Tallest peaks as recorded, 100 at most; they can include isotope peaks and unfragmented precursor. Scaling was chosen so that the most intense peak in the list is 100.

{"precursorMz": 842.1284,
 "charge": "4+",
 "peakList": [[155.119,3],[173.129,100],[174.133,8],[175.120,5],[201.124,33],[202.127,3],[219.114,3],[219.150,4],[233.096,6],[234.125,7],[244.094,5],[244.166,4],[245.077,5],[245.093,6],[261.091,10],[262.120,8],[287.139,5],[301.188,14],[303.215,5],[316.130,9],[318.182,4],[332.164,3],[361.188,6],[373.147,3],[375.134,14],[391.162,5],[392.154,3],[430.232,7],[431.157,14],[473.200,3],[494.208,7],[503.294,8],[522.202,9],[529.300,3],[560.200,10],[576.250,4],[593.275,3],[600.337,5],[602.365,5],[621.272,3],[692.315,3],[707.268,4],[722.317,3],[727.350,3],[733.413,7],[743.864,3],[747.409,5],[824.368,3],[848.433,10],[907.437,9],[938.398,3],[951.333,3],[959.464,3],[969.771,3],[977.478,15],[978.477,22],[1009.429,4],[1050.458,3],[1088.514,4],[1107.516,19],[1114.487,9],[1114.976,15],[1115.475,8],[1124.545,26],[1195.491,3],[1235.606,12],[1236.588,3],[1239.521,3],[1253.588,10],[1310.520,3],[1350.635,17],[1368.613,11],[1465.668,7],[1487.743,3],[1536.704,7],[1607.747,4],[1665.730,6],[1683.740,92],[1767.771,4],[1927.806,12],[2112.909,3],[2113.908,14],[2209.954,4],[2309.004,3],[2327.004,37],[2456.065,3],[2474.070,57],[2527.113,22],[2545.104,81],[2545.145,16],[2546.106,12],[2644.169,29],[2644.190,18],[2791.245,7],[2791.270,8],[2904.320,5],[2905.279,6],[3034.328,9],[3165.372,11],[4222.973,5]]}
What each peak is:
a2 173.129
a2 iso1 174.133
b2 201.124
b2 iso1 202.127
AF internal 219.114
ME-CO internal 233.096
NF-CO internal 234.125
EN internal 244.094
y2 244.166
ME internal 261.091
NF internal 262.120
y3 301.188
FVA internal 318.182
b3 332.164
NFV internal 361.188
MEN internal 375.134
ENF internal 391.162
y4 430.232
MENF internal 522.202
y5 529.300
y6 600.337
b6 722.317
y7 747.409
y8 907.437
y9 978.477
y10 1107.516
y19(2+) 1114.487
y11 1235.606
b11 1253.588
y12 1350.635
y13 1465.668
y14 1536.704
y15 1607.747
y16 1767.771
y17 1927.806
y18 2112.909
y19-H2O 2209.954
y20-H2O 2309.004
y20 2327.004
y21-H2O 2456.065
y21 2474.070
y22-H2O 2527.113
y22 2545.104
y22 iso1 2546.106
y23 2644.190
y24 2791.245
y25 2905.279
y26 3034.328
y27 3165.372
Best hit: TVMENFVAFVDK(cam)C(cam)C(cam)AADDKEAC(cam)FAVEGPK
Est. probability: 90%
Matched intensity: 61% | Backbone bonds with an ion: 26 of 28 | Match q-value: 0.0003 | Order not fixed by the main ion series: T1-V2, P28-K29

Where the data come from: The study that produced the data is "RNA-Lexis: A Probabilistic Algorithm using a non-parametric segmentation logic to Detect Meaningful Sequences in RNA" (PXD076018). organism=Homo sapiens. Digestion protease: trypsin. MS used: Orbitrap Exploris 480. These are deconvoluted peaks, so an ion of higher charge, the precursor included, can appear at its 1+ m/z.